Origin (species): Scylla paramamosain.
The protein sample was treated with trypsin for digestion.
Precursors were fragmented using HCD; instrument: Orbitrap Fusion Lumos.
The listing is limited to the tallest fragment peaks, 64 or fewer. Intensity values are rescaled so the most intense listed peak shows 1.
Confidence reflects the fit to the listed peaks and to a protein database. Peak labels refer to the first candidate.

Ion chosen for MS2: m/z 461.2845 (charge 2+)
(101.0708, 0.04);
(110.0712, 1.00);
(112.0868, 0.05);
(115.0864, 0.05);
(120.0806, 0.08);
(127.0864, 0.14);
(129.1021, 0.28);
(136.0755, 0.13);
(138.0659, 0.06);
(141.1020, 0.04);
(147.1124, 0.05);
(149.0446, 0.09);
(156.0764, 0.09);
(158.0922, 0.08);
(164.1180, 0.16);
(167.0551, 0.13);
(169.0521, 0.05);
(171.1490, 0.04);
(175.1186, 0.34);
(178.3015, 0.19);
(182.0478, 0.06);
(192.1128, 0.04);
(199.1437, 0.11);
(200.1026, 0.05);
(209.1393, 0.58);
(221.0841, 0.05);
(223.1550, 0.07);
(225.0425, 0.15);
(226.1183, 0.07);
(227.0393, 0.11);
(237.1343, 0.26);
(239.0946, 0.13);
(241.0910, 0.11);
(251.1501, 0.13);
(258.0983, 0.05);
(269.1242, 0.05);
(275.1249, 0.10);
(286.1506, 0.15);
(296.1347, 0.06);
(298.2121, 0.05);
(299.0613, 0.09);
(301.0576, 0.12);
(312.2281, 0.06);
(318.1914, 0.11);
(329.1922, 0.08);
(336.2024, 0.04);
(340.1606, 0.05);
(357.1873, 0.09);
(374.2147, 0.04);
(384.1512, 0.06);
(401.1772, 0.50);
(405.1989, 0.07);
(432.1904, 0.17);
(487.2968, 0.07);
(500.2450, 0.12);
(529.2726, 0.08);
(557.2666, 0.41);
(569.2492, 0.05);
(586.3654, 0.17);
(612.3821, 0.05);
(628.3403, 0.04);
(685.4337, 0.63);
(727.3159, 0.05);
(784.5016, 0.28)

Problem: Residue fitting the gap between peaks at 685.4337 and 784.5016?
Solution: Gap 99.0679: valine (V), residue mass 99.0684.

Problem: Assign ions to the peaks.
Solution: 175.1186: y1 +R, 374.2147: y3 +AQ, 487.2968: y4 +I, 586.3654: y5 +V, 685.4337: y6 +V, 784.5016: y7 +V, 237.1343: b2 +HV, 336.2024: b3 +V, 158.0922: y1-17, 286.1506: y2-17, 357.1873: y3-17, 318.1914: b3-18, 209.1393: a2, 171.1490: internal-VV-28, 199.1437: internal-VV, 200.1026: internal-AQ, 298.2121: internal-VVV, 312.2281: internal-VVI, 101.0708: imm Q, 110.0712: imm H, 112.0868: imm R-17

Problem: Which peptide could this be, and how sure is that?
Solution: HVVVIAQR (99%)

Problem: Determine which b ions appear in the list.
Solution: b2 and b3.